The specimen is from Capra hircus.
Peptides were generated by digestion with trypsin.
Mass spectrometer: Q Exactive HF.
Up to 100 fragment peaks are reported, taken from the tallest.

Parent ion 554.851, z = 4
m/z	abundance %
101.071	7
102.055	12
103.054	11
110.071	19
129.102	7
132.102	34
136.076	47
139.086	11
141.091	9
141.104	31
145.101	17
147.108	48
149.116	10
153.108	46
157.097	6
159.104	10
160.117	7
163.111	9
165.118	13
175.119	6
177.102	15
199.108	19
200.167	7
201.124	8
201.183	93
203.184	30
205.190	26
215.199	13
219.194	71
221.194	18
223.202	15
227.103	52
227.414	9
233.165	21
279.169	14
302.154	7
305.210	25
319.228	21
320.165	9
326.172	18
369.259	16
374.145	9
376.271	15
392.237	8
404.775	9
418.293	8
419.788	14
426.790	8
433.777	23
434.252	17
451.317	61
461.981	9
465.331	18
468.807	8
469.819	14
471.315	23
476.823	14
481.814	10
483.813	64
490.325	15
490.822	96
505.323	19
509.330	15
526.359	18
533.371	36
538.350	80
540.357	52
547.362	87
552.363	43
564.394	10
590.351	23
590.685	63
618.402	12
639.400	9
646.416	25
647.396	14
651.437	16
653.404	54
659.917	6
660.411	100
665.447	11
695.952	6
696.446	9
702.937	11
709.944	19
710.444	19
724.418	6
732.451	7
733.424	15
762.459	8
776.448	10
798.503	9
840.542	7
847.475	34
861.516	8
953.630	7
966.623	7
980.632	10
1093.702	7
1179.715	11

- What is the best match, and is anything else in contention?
  [+304.2054]-K[+304.2054]TQIPEVFLTK[+304.2054] (prob. 0.99)

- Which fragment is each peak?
  y1 +K[+304.2054] 451.32, y2 +T 552.36, y3 +L 665.45, b1²⁺ +[+304.2054]-K[+304.2054] 369.26, b2²⁺ +T 419.79, b3 +Q 966.62, b3²⁺ 483.81, b4²⁺ +I 540.36, b6²⁺ +PE 653.40, b7²⁺ +V 702.94, imm Q 101.07, imm E 102.06, intact tag 305.21